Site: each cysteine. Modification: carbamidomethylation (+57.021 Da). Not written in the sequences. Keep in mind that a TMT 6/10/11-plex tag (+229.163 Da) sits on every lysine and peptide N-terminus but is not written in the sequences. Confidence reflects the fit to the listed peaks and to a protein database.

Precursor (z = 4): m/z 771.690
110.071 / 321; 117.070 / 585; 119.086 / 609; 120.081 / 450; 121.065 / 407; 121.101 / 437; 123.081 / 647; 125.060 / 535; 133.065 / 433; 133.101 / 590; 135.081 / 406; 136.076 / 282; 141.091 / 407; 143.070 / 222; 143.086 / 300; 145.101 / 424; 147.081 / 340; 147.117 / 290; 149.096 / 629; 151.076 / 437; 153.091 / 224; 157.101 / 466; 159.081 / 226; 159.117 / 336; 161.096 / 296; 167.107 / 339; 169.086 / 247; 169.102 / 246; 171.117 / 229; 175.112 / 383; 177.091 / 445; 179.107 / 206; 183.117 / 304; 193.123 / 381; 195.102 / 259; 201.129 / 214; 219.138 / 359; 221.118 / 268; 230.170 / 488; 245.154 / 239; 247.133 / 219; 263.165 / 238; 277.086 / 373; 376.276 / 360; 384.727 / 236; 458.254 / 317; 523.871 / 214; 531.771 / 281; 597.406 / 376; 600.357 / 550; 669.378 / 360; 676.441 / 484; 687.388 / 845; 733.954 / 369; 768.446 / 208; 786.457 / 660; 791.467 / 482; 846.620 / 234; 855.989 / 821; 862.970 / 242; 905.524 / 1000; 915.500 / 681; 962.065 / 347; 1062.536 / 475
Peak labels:
imm F: 120.081
cleaved tag: 230.170
y1: 376.276
y5++: 523.871
y6++: 597.406
b4: 600.357
b5-H2O: 669.378
y8++: 676.441
b5: 687.388
y9++: 733.954
b6-H2O: 768.446
b6: 786.457
y10++: 791.467
y3: 846.620
y11++: 855.989
y12++: 905.524
b7: 915.500
y13++: 962.065
b8: 1062.536
Ranked matches:
- AEGISVEM[Oxidation]VIVEDDSAFTVLKK 99%
Modified residues: oxidation on M8 | Molecular formula: C129[13C]12H234N27[15N]3O43S | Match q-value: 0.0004 | Species: Mus musculus | Residues whose order the peaks leave open: A1-I4, S15-A16, T18-V19, L20-K21

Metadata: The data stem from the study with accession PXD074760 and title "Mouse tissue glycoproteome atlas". The sample was sourced from Mus musculus. The sample: strain: C57BL/6N; material: small intestine; extract: glycopeptide enriched (ZIC-HILIC); sex: 5 male and 5 female mice plus pooled reference in one TMT set. Digestion of the proteins employed trypsin. Instrument and fragmentation method: Orbitrap Exploris 240, HCD.